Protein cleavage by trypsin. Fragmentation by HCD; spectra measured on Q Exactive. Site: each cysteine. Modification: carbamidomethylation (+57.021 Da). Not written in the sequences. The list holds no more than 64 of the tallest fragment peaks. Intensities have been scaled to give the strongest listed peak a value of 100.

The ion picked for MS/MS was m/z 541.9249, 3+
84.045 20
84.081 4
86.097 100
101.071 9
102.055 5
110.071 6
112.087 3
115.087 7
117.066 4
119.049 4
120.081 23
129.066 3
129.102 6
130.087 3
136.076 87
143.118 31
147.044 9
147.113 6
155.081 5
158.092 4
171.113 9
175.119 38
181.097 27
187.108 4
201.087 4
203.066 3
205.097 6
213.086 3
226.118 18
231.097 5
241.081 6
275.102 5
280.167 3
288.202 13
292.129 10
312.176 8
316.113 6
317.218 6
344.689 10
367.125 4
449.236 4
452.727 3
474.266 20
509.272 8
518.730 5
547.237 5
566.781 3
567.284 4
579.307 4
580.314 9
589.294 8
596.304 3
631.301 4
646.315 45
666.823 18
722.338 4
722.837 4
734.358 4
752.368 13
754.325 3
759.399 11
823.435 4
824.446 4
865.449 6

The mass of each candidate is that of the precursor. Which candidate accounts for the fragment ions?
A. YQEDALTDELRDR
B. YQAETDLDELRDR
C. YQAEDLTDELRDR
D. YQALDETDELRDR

Best fit: C
Count the b and y ions that match: 7 for A, 7 for B, 9 for C and 7 for D.

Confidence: very strong
Interpreted peaks:
- 86.10: L/I immonium
- 136.08: Y immonium
- 175.12: y1+
- 84.05: E-H2O immonium
- 666.82: y11++
- 344.69: y5++
- 292.13: b2+
- 101.07: Q immonium
- 509.27: y8++
- 316.11: internal AED
- 275.10: b2-NH3+
- 102.06: E immonium
- 567.28: y9++ M+1
- 631.30: y10++
- 722.84: y12-NH3++ M+1
- 201.09: internal AE
- 722.34: y12-NH3++
- 158.09: y1-NH3+
- 280.17: y4++
- 112.09: R-NH3 immonium
- 566.78: y9++
- 452.73: y7++
Further peaks fit a co-eluting peptide: GQHTVTGALLGDGELR/3 at m/z 541.95, with y2+ 288.20, y4+ 474.27, y5+ 589.29, y6+ 646.32, b8+ 752.37, y7+ 759.40, b9+ 865.45